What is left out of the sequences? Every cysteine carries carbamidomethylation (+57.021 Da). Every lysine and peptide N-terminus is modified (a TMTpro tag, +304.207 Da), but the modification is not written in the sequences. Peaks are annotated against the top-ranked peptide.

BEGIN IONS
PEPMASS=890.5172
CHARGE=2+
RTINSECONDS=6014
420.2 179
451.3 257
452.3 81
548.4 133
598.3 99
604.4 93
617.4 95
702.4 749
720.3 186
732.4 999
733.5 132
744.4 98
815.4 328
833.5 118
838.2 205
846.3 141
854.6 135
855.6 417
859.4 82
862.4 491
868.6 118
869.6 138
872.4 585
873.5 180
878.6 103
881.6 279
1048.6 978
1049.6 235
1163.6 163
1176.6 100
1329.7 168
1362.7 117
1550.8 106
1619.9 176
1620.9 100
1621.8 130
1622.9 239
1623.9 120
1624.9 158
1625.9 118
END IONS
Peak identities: 451.3 y1 +K, 1048.6 y7, 1163.6 y8 +D, 617.4 b4, 732.4 b5 +D, 1329.7 b11, 881.6 precursor-H2O 2+, 452.3 y1 isotope, 733.5 b5 isotope, 1049.6 y7 isotope
Candidate: GAALDPGCVLAK
How sure: 40%
Observed mass: 1779.020 Da

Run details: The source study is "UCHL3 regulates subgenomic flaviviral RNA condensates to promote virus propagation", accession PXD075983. The sample was taken from Homo sapiens. Protease for the digest: trypsin. Acquisition details: instrument Q Exactive HF, fragmentation CID. Fragment tolerance: 0.5 m/z.